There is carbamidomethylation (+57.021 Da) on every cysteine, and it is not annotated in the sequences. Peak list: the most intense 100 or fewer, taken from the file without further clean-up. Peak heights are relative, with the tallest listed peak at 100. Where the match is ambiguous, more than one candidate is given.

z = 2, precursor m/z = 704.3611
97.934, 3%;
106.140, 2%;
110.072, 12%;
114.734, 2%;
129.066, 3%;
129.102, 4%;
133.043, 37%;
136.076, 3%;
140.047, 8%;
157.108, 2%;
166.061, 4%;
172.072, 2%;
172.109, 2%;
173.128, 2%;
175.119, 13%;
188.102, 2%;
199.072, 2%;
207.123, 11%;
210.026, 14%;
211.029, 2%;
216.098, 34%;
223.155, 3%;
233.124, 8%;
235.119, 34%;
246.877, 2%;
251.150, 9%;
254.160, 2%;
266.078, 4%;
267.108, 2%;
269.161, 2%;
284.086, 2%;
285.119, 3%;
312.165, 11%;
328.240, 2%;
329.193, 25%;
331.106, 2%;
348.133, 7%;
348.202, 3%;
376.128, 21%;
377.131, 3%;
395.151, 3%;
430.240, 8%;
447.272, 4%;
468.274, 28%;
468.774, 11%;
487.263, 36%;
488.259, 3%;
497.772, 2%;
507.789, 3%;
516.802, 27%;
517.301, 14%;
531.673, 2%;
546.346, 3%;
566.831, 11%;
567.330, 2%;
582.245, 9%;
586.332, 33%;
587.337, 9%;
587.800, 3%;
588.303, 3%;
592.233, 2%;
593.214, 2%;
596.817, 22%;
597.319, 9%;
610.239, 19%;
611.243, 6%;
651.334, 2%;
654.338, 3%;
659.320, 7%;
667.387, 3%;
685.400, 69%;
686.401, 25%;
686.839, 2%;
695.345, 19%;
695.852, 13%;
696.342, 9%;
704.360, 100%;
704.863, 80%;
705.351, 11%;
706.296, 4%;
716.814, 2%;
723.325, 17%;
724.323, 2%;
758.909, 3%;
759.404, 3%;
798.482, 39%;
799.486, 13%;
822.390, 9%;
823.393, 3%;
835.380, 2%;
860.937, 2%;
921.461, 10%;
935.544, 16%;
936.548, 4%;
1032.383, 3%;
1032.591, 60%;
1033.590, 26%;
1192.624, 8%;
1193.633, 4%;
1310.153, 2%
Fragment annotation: 175.119 is y1 +R, 329.193 is y3 +PG, 430.240 is y4 +T, 487.263 is y5 +G, 586.332 is y6 +V, 685.400 is y7 +V, 798.482 is y8 +I, 935.544 is y9 +H, 468.274 is y9²⁺, 1032.591 is y10 +P, 516.802 is y10²⁺, 1192.624 is y11 +C, 596.817 is y11²⁺, 216.098 is b2 +TN, 376.128 is b3 +C, 610.239 is b5 +PH, 723.325 is b6 +I, 822.390 is b7 +V, 921.461 is b8 +V, 157.108 is y1-H2O, 312.165 is y3-NH3, 667.387 is y7-H2O, 588.303 is y11-NH3²⁺, 199.072 is b2-NH3, 592.233 is b5-H2O, 593.214 is b5-NH3, 706.296 is b6-NH3, 188.102 is a2, 348.133 is a3, 582.245 is a5, 704.360 is prec²⁺, 207.123 is int PH-CO, 223.155 is int HI-CO, 235.119 is int PH, 251.150 is int HI, 348.202 is int PHI, 395.151 is int CPH, 447.272 is int PHIV, 110.072 is H immonium, 133.043 is C(cam) immonium, 377.131 is b3 M+1, 468.774 is y9²⁺ M+1, 517.301 is y10²⁺ M+1, 587.337 is y6 M+1, 597.319 is y11²⁺ M+1, 611.243 is b5 M+1, 686.401 is y7 M+1, 704.863 is prec²⁺ M+1, 724.323 is b6 M+1, 799.486 is y8 M+1, 823.393 is b7 M+1, 936.548 is y9 M+1, 1033.590 is y10 M+1, 1193.633 is y11 M+1
Peptide call: TNCPHIVVGTPGR 0.99
Modified residues: only the fixed ones | Error: -0.9 ppm | Bond coverage: 10 of 12 | Protein: RNA helicase (NEMVEDRAFT_v1g236766, A7RYW1) | Protein positions: 165-177 | Species: Nematostella vectensis | Measured neutral mass: 1406.708 Da | Residues whose order the peaks leave open: T1-N2, P11-G12

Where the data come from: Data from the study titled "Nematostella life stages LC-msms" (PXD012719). Material from Nematostella vectensis was analysed. The proteins underwent trypsin digestion. Which instrument and fragmentation? Q Exactive and HCD.